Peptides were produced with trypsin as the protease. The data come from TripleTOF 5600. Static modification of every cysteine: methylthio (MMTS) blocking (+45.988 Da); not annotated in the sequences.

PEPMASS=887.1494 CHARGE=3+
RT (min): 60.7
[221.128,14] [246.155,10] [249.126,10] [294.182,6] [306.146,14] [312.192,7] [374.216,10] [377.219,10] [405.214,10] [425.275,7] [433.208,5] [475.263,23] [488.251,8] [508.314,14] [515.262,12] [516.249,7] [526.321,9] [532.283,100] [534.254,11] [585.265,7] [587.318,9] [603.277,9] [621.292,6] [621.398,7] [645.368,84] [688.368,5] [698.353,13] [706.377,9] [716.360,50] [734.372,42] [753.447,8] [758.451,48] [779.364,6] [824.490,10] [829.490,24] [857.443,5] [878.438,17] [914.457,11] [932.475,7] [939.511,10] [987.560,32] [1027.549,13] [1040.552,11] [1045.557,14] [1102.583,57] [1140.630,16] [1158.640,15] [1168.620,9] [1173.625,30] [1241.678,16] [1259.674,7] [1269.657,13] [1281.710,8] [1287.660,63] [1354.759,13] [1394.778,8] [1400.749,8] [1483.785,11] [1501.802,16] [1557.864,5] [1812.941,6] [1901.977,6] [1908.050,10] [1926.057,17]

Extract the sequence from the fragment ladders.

Neutral precursor mass: 2658.426 Da, from m/z 887.1494 at charge 3+.

From a start of water plus a proton (19.018), the y ions read from the C-terminal end:
y2 246.155: +227.137 = possibly A + R, or L/I + N, or Q + V
y3 374.216: +128.061 = Q
y4 475.263: +101.047 = T
y5 532.283: +57.020 = G
y6 645.368: +113.085 = L/I
y7 758.451: +113.083 = L/I
y8 829.490: +71.039 = A
y10 987.560: +158.070 = possibly A + S, or G + T
y11 1102.583: +115.023 = D
y12 1173.625: +71.042 = A
y13 1287.660: +114.035 = N
y14 1400.749: +113.089 = L/I
y15 1501.802: +101.053 = T
y 1926.057: +424.255 = a stretch of undetermined residues
From the final y ion to the full peptide (MH+): 733.38 = a stretch of undetermined residues

b series (read from the N-terminus; start 1.007, a proton):
b2 249.126: +248.119 = possibly F + T
b3 306.146: +57.020 = G
b4 405.214: +99.068 = V
b5 534.254: +129.040 = E
b6 621.292: +87.038 = S
b7 734.372: +113.080 = L/I
b9 932.475: +198.103 = possibly P + T
b10 1045.557: +113.082 = L/I
b11 1158.640: +113.083 = L/I
b12 1259.674: +101.034 = T
b 1901.977: +642.303 = a stretch of undetermined residues

From these steps alone: {248.119}GVESL{198.103}LLTLNAD{158.070}ALLGTQ{227.137}. Leu and Ile weigh the same, so both are written L.

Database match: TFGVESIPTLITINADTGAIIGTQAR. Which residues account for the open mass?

248.119: TF, 248.116 by calculation
198.103: PT, 198.100 by calculation
158.070: TG, 158.069 by calculation
227.137: AR, 227.138 by calculation
Peptide mass: 2658.423 Da (calculated).

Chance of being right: 99%
Peak annotations:
  246.155 y2
  374.216 y3
  475.263 y4
  532.283 y5
  645.368 y6
  758.451 y7
  829.490 y8
  987.560 y10
  1102.583 y11
  1173.625 y12
  587.318 y12++
  1287.660 y13
  1400.749 y14
  1501.802 y15
  1926.057 y19
  249.126 b2
  306.146 b3
  405.214 b4
  534.254 b5
  621.292 b6
  734.372 b7
  932.475 b9
  1045.557 b10
  1158.640 b11
  1259.674 b12
  1557.864 b15
  1901.977 b19
  515.262 y5-NH3
  1269.657 y13-H2O
  1483.785 y15-H2O
  1908.050 y19-H2O
  516.249 b5-H2O
  603.277 b6-H2O
  716.360 b7-H2O
  914.457 b9-H2O
  1027.549 b10-H2O
  1140.630 b11-H2O
  1241.678 b12-H2O
  1354.759 b13-H2O
  1812.941 b18-H2O
  221.128 a2
  377.219 a4
  706.377 a7
  294.182 int IPT-H2O
  312.192 int IPT
  425.275 int IPTL
  433.208 int FGVE
  526.321 int PTLIT